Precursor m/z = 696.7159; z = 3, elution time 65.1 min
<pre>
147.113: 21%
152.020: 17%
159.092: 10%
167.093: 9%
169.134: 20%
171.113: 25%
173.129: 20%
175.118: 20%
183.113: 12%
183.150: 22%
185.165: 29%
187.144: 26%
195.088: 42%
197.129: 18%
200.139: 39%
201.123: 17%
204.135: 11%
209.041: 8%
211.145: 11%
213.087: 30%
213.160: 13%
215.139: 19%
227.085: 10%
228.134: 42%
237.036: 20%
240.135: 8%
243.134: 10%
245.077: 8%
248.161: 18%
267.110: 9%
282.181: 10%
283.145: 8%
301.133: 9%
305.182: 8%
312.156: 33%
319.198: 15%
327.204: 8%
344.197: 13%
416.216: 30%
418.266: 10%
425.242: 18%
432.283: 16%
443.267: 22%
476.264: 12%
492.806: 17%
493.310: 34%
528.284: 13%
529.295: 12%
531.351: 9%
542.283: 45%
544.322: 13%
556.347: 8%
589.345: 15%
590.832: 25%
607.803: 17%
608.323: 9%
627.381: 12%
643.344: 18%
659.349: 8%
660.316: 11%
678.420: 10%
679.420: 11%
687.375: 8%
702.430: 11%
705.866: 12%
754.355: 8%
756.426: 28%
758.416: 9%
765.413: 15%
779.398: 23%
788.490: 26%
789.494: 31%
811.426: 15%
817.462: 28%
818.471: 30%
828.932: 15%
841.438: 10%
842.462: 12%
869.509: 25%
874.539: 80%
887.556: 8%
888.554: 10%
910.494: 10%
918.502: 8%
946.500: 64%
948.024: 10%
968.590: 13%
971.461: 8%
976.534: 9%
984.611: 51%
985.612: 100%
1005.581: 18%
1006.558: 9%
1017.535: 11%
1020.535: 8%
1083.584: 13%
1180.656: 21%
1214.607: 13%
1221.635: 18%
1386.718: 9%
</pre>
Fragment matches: 147.113 (y1 +K), 248.161 (y2 +T), 319.198 (y3 +A), 432.283 (y4 +I), 531.351 (y5 +V), 678.420 (y6 +F), 874.539 (y8 +PV), 1005.581 (y9 +M), 1386.718 (y12 +DEH), 842.462 (y15^2+ +ALI), 195.088 (b2 +HG), 476.264 (b5 +PIA), 589.345 (b6 +L), 702.430 (b7 +I), 817.462 (b8 +D), 946.500 (b9 +E), 542.283 (b10^2+ +H), 1214.607 (b11 +M), 607.803 (b11^2+), 705.866 (b13^2+ +PV), 779.398 (b14^2+ +F), 828.932 (b15^2+ +V), 167.093 (a2), 918.502 (a9), 282.181 (PIA internal), 344.197 (PVF internal), 443.267 (PVFV internal), 556.347 (PVFVI internal)
Best hit: HGPIALIDEHMPVFVIATK
Probability correct: 99%
Chemical formula: C97H154N24O25S; Theoretical neutral mass: 2087.1238 Da; Mass error: +1.0 ppm; Bonds covered: 15 of 18; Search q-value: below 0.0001

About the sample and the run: The sample was sourced from Maribacter sp. MAR_2009_72. The digest was prepared with trypsin. The spectra come from Q Exactive HF, and fragmentation was by HCD.